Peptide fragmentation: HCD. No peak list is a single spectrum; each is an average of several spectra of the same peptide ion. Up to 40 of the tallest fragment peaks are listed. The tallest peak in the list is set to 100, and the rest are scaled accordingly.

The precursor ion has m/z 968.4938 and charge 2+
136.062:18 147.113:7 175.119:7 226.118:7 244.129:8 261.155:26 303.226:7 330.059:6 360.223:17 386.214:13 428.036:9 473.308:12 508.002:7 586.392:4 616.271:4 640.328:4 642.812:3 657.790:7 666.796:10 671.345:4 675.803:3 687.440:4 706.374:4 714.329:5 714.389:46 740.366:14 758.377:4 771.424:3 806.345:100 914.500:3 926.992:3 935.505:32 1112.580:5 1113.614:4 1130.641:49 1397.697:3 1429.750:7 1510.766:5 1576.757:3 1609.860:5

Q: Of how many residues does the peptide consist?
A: It has 17 residues.

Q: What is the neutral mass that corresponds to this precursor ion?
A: With 1.00728 as the proton mass, (m/z − 1.00728) × 2 = 1934.973 Da.

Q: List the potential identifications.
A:
* TQRPSTC[Dioxidation]NTVETLLVNK (prob. 99%)

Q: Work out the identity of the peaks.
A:
147.113: y1
244.129: y2-NH3
261.155: y2
360.223: y3
386.214: b3
473.308: y4
586.392: y5
616.271: b11-H2O^2
666.796: b12-H2O^2
671.345: b6
675.803: b12^2
687.440: y6
806.345: b7
1113.614: y10-NH3
1130.641: y10
1576.757: b14

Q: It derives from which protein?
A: Gamma-glutamyl phosphate reductase (proA, P07004), residues 247 to 263.

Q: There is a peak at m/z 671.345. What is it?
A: m/z 671.345, ion b6, the first 6 residues (TQRPST), charge 1+.

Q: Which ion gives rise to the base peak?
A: You are looking at b7 at m/z 806.345, which corresponds to the first 7 residues (TQRPSTC), charge 1+.

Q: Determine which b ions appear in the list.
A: b3, b6, b7, b12 and b14.